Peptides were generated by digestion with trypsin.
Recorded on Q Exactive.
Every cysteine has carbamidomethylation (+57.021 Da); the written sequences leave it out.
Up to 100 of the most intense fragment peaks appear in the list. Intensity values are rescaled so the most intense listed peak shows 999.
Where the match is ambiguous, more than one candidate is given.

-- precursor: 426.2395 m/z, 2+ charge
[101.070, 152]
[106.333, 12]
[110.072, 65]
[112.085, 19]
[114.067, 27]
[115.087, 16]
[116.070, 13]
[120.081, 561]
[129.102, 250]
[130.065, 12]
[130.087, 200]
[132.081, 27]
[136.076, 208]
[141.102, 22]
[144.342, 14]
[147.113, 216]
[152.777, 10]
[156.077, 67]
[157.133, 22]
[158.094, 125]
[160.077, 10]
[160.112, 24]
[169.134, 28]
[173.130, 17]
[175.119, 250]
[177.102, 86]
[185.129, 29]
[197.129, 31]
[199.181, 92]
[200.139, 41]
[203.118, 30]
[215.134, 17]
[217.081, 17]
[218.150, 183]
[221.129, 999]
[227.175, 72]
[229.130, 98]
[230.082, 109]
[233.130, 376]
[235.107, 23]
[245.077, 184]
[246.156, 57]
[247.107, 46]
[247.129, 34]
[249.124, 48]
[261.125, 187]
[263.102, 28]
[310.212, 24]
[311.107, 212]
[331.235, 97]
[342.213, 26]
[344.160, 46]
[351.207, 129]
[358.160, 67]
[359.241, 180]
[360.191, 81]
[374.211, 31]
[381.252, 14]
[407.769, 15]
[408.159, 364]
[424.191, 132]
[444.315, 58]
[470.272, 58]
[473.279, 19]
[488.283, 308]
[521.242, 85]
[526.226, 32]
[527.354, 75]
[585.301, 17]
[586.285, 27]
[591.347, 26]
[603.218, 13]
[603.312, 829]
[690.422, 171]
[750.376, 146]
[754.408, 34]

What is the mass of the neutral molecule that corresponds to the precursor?
Take the m/z, subtract 1.00728, multiply what remains by 2, and you get 850.464 Da.

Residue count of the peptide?
7 residues in total.

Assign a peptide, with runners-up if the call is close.
1. PYM(+15.99)IIAK - very strong

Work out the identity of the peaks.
{"129.102": "y1-H2O", "130.087": "y1-NH3", "136.076": "imm. Y", "147.113": "y1", "200.139": "y2-H2O", "218.150": "y2", "233.130": "a2", "261.125": "b2", "331.235": "y3", "344.160": "b3-CH4SO", "374.211": "internal M(+15.99)II", "408.159": "b3", "424.191": "internal YM(+15.99)I", "444.315": "y4", "521.242": "b4", "527.354": "y5-CH4SO", "591.347": "y5", "690.422": "y6-CH4SO", "754.408": "y6"}

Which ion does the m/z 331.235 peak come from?
Peak m/z 331.235 -> y3: the last 3 residues (IAK), charge 1+.

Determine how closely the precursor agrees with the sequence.
That is an error of +2.6 ppm, since the calculated m/z is 426.2384.

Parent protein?
5'-nucleotidase (TPE_0395, S6A2R0, Treponema pedis), residues 208 to 214.

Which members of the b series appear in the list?
b2, b3 and b4.